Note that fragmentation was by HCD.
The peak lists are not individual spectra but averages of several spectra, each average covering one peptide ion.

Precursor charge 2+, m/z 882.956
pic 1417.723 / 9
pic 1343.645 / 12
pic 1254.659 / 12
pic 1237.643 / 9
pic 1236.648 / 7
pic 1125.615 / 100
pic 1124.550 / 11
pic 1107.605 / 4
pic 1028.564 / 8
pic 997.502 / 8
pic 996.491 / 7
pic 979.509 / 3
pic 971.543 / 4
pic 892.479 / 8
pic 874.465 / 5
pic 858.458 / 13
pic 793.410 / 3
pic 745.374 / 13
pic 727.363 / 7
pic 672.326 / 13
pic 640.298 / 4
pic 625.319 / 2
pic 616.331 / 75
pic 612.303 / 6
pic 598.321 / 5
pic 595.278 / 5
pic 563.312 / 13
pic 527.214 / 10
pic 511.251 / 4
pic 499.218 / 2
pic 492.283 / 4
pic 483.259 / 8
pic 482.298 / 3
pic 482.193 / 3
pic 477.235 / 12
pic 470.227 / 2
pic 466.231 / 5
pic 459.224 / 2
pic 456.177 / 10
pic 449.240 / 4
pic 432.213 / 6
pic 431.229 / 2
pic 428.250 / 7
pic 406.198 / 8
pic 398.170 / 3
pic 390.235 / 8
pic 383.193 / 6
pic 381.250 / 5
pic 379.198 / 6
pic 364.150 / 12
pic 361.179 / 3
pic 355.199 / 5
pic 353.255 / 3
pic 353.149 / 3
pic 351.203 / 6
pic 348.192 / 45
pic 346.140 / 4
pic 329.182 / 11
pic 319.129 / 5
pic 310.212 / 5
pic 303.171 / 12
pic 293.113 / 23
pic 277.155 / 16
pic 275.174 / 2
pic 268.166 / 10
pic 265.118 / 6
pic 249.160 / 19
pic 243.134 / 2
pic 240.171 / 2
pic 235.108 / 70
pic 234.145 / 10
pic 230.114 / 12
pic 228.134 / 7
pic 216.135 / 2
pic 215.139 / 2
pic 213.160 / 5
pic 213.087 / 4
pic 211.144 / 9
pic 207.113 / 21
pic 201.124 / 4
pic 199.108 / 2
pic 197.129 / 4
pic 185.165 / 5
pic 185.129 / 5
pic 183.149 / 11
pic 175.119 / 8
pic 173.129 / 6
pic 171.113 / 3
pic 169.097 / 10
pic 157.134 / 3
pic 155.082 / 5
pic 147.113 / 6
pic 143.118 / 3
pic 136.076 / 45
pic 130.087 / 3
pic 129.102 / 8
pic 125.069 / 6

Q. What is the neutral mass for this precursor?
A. Result 1763.897 Da; calc: (m/z − 1.00728) × 2.

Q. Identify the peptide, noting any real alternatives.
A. YALYEPGLLEPEGVSK
ID confidence: high
Other contenders: none in contention

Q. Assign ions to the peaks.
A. 147.113 = y1 | 234.145 = y2 | 390.235 = y4 | 616.331 = y6 | 745.374 = y7 | 858.458 = y8 | 971.543 = y9 | 1028.564 = y10 | 1125.615 = y11 | 563.312 = y11++ | 1254.659 = y12 | 1417.723 = y13 | 235.108 = b2 | 348.192 = b3 | 511.251 = b4 | 640.298 = b5 | 129.102 = y1-H2O | 130.087 = y1-NH3 | 216.135 = y2-H2O | 598.321 = y6-H2O | 727.363 = y7-H2O | 1107.605 = y11-H2O | 1236.648 = y12-H2O | 1237.643 = y12-NH3 | 207.113 = a2 | 483.259 = a4 | 612.303 = a5 | 143.118 = int. GL-CO | 155.082 = int. PG | 157.134 = int. AL-CO | 171.113 = int. GL | 185.129 = int. AL | 215.139 = int. LE-CO | 243.134 = int. LE | 249.160 = int. LY-CO | 265.118 = int. YE-CO | 268.166 = int. PGL | 277.155 = int. LY | 293.113 = int. YE | 381.250 = int. PGLL | 383.193 = int. PEGV | 406.198 = int. LYE | 470.227 = int. PEGVS | 477.235 = int. ALYE | 136.076 = imm(Y)

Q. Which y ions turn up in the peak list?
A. y1, y2, y4, y6, y7, y8, y9, y10, y11, y12 and y13.

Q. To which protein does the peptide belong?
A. Pyridoxal phosphate phosphatase YigL (yigL, P27848), residues 131 to 146.

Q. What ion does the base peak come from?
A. The peak at m/z 1125.615 is y11: the last 11 residues (PGLLEPEGVSK), charge 1+.

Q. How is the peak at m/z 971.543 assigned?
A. m/z 971.543: y9, the last 9 residues (LLEPEGVSK), charge 1+.